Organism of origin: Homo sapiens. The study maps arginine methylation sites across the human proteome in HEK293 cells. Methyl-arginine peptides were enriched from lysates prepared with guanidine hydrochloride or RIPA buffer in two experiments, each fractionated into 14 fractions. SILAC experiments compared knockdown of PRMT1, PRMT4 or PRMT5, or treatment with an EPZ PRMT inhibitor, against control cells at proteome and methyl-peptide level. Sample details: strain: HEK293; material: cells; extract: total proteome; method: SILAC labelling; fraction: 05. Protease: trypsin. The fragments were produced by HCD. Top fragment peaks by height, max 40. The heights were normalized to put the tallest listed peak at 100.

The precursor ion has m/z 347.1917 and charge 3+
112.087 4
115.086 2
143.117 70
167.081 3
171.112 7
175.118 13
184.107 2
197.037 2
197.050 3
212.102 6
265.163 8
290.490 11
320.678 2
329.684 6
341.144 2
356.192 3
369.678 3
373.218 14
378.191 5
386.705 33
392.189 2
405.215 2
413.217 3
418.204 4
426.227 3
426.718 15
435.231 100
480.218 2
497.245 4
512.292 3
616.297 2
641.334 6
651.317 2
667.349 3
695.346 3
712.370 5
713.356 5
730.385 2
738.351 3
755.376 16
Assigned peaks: {"175.118": "y1 +R", "373.218": "y3 +PT", "265.163": "y4^2 +R", "329.684": "y5^2 +E", "386.705": "y6^2 +N", "435.231": "y7^2 +P", "290.490": "y7^3", "171.112": "b2 +GI", "667.349": "b6", "356.192": "y3-NH3", "512.292": "y4-NH3", "641.334": "y5-NH3", "320.678": "y5-H2O^2", "755.376": "y6-NH3", "378.191": "y6-NH3^2", "426.227": "y7-H2O^2", "426.718": "y7-NH3^2", "143.117": "a2", "184.107": "int(PN-CO)", "212.102": "int(PN)", "341.144": "int(PNE)", "497.245": "int(PNER)", "695.346": "int(PNERPT)", "112.087": "imm. R-NH3"}
Match: GIPNERPTR
Certainty: 0.99
PTMs: none; Elemental formula: C43H74N16O14; Calculated mass: 1038.5570 Da; Mass error: -3.6 ppm; Cleavages seen: 6 of 8; From protein: Enhancer of mRNA-decapping protein 3 (EDC3, Q96F86); Order taken from the database: G1-I2, P7-T8